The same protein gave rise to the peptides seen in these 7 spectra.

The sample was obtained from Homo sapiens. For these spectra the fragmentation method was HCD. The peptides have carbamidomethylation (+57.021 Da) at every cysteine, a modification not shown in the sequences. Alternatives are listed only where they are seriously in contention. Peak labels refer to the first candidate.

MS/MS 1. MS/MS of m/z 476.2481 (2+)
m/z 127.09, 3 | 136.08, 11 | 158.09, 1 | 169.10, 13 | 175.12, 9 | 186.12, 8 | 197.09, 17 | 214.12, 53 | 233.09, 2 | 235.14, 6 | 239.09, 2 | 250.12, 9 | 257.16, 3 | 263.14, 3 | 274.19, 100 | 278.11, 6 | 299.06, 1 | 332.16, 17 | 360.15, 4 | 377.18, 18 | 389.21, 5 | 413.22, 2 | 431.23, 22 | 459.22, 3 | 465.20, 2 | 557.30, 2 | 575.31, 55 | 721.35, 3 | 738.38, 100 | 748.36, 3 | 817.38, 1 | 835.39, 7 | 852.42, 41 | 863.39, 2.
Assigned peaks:
mz,ion
175.12,y1
274.19,y2
389.21,y3
575.31,y5
738.38,y6
852.42,y7
214.12,b2
377.18,b3
158.09,y1-NH3
257.16,y2-NH3
557.30,y5-H2O
721.35,y6-NH3
835.39,y7-NH3
197.09,b2-NH3
360.15,b3-NH3
459.22,b4-NH3
186.12,a2
235.14,int(YV-CO)
250.12,int(NY-CO)
263.14,int(YV)
278.11,int(NY)
465.20,int(YVSD)
136.08,imm(Y)
Rank 1: VNYVSDVR
Confidence in the match: 99%

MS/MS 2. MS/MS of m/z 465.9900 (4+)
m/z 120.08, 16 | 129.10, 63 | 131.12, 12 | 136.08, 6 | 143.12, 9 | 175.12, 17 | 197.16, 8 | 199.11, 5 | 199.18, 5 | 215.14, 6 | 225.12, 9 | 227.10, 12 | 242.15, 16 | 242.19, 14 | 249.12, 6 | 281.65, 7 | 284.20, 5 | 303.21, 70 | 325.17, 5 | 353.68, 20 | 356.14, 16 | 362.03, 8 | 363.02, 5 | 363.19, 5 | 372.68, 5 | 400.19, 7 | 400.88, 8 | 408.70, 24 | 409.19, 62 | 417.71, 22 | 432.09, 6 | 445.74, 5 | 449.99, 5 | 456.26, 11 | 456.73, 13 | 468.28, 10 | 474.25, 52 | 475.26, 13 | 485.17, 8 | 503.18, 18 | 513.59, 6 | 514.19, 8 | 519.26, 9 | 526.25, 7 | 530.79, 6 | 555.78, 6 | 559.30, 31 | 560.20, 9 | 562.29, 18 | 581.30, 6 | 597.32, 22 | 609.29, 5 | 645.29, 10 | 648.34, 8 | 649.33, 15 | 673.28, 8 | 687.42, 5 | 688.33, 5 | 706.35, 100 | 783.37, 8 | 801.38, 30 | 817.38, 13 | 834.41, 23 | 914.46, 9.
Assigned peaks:
mz,ion
175.12,y1
303.21,y2
475.26,y4
562.29,y5
281.65,y5++
649.33,y6
325.17,y6++
706.35,y7
353.68,y7++
834.41,y8
417.71,y8++
474.25,y9++
530.79,y10++
559.30,y11++
242.19,b2
468.28,b4
597.32,b5
372.68,b6++
801.38,b7
914.46,b8
688.33,y7-H2O
817.38,y8-NH3
408.70,y8-H2O++
409.19,y8-NH3++
783.37,b7-H2O
449.99,precursor-CH4SO++++
199.11,int(PE-CO)
227.10,int(PE)
242.15,int(LQ)
284.20,int(GLL)
356.14,int(PEE)
503.18,int(PEEM(+15.99))
560.20,int(PEEM(+15.99)G)
673.28,int(PEEM(+15.99)GL)
Rank 1: KLPEEM(+15.99)GLLQGSSGDKR
Confidence in the match: 99%

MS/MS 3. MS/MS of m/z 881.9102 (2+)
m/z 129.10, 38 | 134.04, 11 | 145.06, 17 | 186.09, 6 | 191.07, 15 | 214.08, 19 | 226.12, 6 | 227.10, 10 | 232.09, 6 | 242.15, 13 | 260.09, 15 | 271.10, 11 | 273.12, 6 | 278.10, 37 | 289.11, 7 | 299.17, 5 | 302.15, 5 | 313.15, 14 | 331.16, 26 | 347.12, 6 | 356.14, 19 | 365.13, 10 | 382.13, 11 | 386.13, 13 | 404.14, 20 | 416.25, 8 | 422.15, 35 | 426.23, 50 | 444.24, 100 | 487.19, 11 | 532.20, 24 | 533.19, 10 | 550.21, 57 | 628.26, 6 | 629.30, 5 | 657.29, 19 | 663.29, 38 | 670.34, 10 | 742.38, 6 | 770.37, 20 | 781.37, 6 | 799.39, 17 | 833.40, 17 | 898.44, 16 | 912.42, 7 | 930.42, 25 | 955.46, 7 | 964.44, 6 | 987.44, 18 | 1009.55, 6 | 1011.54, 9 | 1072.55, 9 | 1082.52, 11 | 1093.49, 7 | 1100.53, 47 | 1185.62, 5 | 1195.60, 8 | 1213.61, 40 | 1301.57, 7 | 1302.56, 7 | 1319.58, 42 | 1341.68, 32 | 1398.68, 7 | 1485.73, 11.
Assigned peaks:
mz,ion
134.04,y1
191.07,y2
278.10,y3
365.13,y4
422.15,y5
550.21,y6
663.29,y7
833.40,y9
964.44,y10
1093.49,y11
1319.58,y13
331.16,b3
444.24,b4
670.34,b6
799.39,b7
930.42,b8
987.44,b9
1100.53,b10
1213.61,b11
1341.68,b12
1485.73,b14
260.09,y3-H2O
347.12,y4-H2O
404.14,y5-H2O
532.20,y6-H2O
533.19,y6-NH3
1301.57,y13-H2O
1302.56,y13-NH3
313.15,b3-H2O
426.23,b4-H2O
781.37,b7-H2O
912.42,b8-H2O
1082.52,b10-H2O
1195.60,b11-H2O
416.25,a4
1185.62,a11
145.06,int(GS)
186.09,int(QG)
214.08,int(GSS-H2O)
227.10,int(PE)
232.09,int(GSS)
242.15,int(LQ)
273.12,int(QGS)
289.11,int(GSSG)
299.17,int(LQG)
302.15,int(MGL)
356.14,int(PEE)
487.19,int(PEEM)
657.29,int(PEEMGL)
Rank 1: SDKLPEEMGLLQGSSGD
Confidence in the match: 99%

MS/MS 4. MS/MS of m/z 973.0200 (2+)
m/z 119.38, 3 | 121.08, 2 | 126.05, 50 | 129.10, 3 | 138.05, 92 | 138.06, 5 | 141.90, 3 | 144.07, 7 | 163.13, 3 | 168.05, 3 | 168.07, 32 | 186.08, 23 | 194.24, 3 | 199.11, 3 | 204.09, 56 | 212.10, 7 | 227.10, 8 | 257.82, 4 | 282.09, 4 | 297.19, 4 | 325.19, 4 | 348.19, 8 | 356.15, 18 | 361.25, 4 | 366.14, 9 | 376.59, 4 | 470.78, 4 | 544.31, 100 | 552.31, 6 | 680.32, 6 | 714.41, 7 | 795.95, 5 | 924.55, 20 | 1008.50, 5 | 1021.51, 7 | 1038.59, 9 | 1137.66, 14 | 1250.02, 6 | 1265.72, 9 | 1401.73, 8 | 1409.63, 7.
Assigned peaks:
mz,ion
348.19,y3
544.31,y5
714.41,y7
924.55,y9
1038.59,y10
1137.66,y11
1265.72,y12
227.10,b2
356.15,b3
680.32,b6
1401.73,b13
129.10,y1-H2O
199.11,a2
552.31,int(PNIQV)
Rank 1: PEEPNIQVNPLGIPVNSK
Confidence in the match: 99%

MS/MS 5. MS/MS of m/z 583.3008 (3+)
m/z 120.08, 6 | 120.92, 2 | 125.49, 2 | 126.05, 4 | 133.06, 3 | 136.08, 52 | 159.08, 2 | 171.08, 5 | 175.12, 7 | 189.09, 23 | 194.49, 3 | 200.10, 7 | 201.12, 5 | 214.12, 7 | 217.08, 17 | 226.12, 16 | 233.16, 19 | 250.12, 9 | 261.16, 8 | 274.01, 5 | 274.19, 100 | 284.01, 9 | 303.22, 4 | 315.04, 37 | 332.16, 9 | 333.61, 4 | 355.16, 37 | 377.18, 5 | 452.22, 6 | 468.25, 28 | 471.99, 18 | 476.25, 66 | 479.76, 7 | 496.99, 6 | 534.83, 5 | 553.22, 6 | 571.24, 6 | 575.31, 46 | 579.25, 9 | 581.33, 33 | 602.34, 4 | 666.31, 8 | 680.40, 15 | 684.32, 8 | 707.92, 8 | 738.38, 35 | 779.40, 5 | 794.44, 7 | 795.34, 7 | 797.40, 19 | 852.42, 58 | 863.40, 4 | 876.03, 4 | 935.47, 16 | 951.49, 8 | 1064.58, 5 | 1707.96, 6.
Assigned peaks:
mz,ion
175.12,y1
274.19,y2
476.25,y4
575.31,y5
738.38,y6
852.42,y7
951.49,y8
1064.58,y9
217.08,b2
571.24,b5
684.32,b6
797.40,b7
553.22,b5-H2O
666.31,b6-H2O
779.40,b7-H2O
189.09,a2
214.12,int(VN)
226.12,int(PQ)
355.16,int(EPQ)
377.18,int(VNY)
581.33,int(PQELL)
680.40,int(PQELLV)
136.08,imm(Y)
Rank 1: SEPQELLVNYVSDVR
Confidence in the match: 99%

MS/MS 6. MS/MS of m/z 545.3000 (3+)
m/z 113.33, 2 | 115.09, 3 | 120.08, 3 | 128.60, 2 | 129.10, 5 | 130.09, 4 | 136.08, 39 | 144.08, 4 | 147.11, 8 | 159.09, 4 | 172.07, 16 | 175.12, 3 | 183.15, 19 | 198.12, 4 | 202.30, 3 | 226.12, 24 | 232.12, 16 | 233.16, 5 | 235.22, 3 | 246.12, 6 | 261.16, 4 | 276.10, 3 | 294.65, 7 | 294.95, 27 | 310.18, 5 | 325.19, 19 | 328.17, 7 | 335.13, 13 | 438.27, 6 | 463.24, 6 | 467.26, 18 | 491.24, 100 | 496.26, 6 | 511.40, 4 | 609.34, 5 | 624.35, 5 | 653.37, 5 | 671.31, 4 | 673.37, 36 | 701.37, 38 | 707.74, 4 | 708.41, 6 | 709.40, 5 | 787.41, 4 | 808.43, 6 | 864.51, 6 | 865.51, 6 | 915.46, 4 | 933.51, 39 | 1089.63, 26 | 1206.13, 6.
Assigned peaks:
mz,ion
147.11,y1
310.18,y2
496.26,y3
609.34,y4
708.41,y5
933.51,y7
467.26,y7++
328.17,b3
491.24,b4
246.12,b4++
294.65,b5++
701.37,b6
129.10,y1-H2O
130.09,y1-NH3
463.24,a4
144.08,int(NG-CO)
172.07,int(NG)
198.12,int(PQ-CO)
226.12,int(PQ)
325.19,int(PQV)
335.13,int(NGY)
438.27,int(IPQV)
624.35,int(PQVIW)
136.08,imm(Y)
159.09,imm(W)
Rank 1: RNGYPIPQVIWYK
Confidence in the match: 99%

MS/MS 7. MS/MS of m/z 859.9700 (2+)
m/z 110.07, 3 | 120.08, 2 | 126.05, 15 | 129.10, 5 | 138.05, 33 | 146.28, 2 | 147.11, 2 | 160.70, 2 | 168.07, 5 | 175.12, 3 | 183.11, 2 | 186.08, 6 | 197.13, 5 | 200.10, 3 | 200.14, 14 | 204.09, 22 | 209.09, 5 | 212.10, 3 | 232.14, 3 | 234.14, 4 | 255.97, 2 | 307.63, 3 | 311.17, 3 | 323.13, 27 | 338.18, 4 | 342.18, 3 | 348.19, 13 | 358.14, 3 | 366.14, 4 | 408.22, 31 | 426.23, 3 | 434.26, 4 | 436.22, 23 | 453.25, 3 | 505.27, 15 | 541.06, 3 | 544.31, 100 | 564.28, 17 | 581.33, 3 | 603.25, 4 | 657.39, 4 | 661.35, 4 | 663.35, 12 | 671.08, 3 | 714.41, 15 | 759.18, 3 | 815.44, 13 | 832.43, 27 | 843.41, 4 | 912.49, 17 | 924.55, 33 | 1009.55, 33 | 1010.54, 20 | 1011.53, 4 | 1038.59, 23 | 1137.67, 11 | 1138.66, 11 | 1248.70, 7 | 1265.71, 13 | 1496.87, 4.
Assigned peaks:
mz,ion
147.11,y1
234.14,y2
348.19,y3
544.31,y5
657.39,y6
714.41,y7
924.55,y9
1038.59,y10
1265.71,y12
129.10,y1-H2O
1248.70,y12-NH3
209.09,b2-H2O
323.13,b3-H2O
436.22,b4-H2O
564.28,b5-H2O
663.35,b6-H2O
197.13,int(PV)
212.10,int(PN)
311.17,int(VNP)
342.18,int(QVN)
Rank 1: EPNIQVNPLGIPVNSK
Confidence in the match: 90%

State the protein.
Cell surface glycoprotein MUC18 (MCAM, P43121).

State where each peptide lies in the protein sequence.
PEEPNIQVNPLGIPVNSK (136-153), EPNIQVNPLGIPVNSK (138-153), RNGYPIPQVIWYK (164-176), SEPQELLVNYVSDVR (333-347), VNYVSDVR (340-347), SDKLPEEMGLLQGSSGD (614-630), KLPEEMGLLQGSSGDKR (616-632).

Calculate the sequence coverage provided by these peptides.
65 of 646 residues; coverage 10%.